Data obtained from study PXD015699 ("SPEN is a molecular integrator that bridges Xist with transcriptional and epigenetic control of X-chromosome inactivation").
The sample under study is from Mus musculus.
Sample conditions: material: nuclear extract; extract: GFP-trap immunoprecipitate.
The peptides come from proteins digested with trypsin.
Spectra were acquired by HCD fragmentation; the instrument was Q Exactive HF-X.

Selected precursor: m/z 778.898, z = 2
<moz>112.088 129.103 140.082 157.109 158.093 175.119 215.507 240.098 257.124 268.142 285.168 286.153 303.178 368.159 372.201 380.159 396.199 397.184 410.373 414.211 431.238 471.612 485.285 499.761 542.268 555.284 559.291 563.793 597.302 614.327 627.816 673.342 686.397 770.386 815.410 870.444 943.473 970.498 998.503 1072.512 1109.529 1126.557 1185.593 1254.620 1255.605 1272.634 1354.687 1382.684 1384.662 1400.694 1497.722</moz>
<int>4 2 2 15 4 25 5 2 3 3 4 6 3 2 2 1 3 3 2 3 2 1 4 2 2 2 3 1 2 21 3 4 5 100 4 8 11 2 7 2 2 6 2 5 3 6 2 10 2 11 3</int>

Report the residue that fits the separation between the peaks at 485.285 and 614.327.
Taking the difference yields 129.042, in agreement with glutamate (E), residue mass 129.043.

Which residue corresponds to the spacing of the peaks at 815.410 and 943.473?
The peaks are 128.063 apart, matching glutamine (Q) with residue mass 128.059.

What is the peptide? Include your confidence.
RQSLEQQQQQQR
Confidence in the match: confident

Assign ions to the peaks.
immonium R-NH3 (112.088); y1-H2O (157.109); y1-NH3 (158.093); y1 (175.119); internal QQ (257.124); b2-NH3 (268.142); b2 (285.168); y2-NH3 (286.153); y2 (303.178); b3 (372.201); y3-NH3 (414.211); y3 (431.238); b4 (485.285); b8++ (499.761); y4-NH3 (542.268); y4 (559.291); b9++ (563.793); b5-NH3 (597.302); b5 (614.327); b10++ (627.816); p-NH3++ (770.386); y6 (815.410); b7 (870.444); y7 (943.473); b8 (998.503); y8 (1072.512); b9-NH3 (1109.529); b9 (1126.557); y9 (1185.593); b10 (1254.620); y10-NH3 (1255.605); y10 (1272.634); a11 (1354.687); b11 (1382.684); y11 (1400.694)

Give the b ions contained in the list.
b2, b3, b4, b5, b7, b8, b9, b10 and b11.

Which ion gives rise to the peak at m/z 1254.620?
The peak at m/z 1254.620 comes from b10, that is, the first 10 residues (RQSLEQQQQQ), charge 1+.

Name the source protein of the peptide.
Zinc finger protein 609 (Znf609, Q8BZ47), residues 1010 to 1021; the same sequence is also encoded elsewhere (other genes: 1).